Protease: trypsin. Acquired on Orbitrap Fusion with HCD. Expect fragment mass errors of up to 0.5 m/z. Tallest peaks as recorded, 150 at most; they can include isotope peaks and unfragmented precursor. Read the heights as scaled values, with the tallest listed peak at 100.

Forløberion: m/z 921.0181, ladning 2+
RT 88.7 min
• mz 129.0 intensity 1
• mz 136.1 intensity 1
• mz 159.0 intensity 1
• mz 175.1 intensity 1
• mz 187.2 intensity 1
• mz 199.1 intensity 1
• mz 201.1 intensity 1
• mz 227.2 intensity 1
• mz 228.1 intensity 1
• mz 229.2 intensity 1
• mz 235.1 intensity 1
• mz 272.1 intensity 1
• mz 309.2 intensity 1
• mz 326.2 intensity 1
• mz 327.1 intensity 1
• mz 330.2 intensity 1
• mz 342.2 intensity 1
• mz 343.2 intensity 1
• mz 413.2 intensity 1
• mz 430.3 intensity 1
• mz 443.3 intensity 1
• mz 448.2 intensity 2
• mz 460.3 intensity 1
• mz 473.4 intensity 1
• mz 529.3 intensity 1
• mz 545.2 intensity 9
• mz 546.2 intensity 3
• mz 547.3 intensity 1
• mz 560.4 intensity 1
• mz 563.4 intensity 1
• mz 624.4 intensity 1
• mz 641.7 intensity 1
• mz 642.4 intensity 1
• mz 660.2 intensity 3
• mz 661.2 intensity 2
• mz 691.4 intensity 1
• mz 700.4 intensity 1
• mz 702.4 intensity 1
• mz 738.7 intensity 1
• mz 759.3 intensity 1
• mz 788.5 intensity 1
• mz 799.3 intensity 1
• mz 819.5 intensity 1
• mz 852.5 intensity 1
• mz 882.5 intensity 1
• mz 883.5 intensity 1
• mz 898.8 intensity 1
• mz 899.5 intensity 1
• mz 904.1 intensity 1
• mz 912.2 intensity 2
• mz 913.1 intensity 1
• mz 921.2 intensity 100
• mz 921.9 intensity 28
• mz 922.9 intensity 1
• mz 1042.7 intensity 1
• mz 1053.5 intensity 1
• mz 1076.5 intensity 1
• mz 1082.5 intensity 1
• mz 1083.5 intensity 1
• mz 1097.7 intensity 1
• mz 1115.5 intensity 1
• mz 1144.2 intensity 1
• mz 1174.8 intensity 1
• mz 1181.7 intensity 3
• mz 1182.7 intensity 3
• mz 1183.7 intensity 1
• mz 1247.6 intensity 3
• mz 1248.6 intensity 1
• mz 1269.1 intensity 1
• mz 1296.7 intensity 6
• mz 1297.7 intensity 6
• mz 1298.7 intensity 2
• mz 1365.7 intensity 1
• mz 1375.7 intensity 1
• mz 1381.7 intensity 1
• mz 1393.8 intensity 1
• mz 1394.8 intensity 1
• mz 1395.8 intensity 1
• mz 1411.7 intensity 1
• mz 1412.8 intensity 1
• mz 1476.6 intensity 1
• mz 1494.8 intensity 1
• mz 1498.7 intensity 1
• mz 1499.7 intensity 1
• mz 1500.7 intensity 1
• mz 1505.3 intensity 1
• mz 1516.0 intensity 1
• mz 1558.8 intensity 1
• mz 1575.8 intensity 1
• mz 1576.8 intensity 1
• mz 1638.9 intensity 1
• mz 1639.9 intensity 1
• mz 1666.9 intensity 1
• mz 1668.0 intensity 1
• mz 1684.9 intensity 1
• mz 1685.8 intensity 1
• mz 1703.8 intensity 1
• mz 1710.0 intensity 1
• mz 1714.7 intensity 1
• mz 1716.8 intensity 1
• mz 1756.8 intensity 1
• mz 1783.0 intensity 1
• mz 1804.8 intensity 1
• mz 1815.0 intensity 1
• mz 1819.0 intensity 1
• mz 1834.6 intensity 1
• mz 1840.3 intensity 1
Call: WRSN[Deamidated]DVSLPILVLTAR
ID confidence: 99%
PTMs: deamidation on N4
Mass error: +0.5 ppm
Explained intensity: 22%
Backbone bonds with an ion: 9 of 15
Measured neutral mass: 1840.022 Da
Explained peaks: 175.1 (y1), 326.2 (b2-NH3), 330.2 (y3-NH3), 343.2 (b2), 413.2 (b3-NH3), 430.3 (b3), 443.3 (y4-NH3), 460.3 (y4), 545.2 (b4), 546.2 (b4 isotope), 660.2 (b5), 661.2 (b5 isotope), 759.3 (b6), 882.5 (y8), 883.5 (y8 isotope), 912.2 (p-H2O 2+), 1082.5 (y10), 1083.5 (y10 isotope), 1181.7 (y11), 1296.7 (y12), 1297.7 (y12 isotope), 1381.7 (b12), 1393.8 (y13-H2O), 1411.7 (y13), 1412.8 (y13 isotope), 1494.8 (b13), 1498.7 (y14), 1499.7 (y14 isotope), 1638.9 (a15), 1666.9 (b15)